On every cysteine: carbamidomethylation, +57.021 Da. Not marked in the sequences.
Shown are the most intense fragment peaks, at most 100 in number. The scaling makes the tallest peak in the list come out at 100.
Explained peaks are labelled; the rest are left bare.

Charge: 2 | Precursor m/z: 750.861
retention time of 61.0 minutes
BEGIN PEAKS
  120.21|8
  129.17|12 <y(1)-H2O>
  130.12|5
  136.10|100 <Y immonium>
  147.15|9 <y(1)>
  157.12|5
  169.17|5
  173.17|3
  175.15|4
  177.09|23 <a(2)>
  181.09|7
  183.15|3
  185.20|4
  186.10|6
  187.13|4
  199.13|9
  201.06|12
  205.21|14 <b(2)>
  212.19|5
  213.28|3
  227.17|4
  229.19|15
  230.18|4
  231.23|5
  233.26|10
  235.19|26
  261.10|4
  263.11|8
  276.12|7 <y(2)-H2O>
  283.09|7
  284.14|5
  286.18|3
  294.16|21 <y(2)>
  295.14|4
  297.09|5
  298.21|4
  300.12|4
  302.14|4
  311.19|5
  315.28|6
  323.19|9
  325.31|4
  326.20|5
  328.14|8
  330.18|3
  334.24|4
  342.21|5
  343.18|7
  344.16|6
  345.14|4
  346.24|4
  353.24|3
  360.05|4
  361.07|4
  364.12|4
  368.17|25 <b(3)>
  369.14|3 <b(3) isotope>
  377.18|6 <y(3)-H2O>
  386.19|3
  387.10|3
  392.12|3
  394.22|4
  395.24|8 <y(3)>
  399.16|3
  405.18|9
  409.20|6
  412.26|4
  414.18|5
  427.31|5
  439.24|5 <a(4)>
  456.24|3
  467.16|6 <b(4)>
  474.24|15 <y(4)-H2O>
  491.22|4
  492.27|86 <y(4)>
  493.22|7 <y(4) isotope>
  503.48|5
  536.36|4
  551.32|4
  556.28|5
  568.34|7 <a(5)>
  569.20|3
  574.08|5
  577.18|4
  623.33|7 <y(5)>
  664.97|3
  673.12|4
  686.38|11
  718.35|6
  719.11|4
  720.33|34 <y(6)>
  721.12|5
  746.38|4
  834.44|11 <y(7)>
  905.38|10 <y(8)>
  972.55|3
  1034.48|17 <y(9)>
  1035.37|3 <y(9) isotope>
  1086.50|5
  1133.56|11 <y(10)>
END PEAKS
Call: GFYVEANPMPTFK (confidence 0.99)
Calculated mass: 1499.7119 Da
Explained intensity: 52%
Backbone bonds with an ion: 11 of 12
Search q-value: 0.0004
Species: Homo sapiens
Neutral mass: 1499.707 Da

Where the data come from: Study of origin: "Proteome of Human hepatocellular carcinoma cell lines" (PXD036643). The sample derives from Homo sapiens. Sample details: run type: fraction series; strain: HCCLM3; material: cultured cells; health: hepatocellular carcinoma; medium: DMEM with 10% fetal bovine serum; extract: whole-cell lysate tryptic peptides, high-pH reversed-phase fractionated; fraction: 5. Digested with trypsin. Data were collected with HCD fragmentation on Q Exactive HF. Low-resolution MS/MS; allow 0.5 m/z on fragment masses.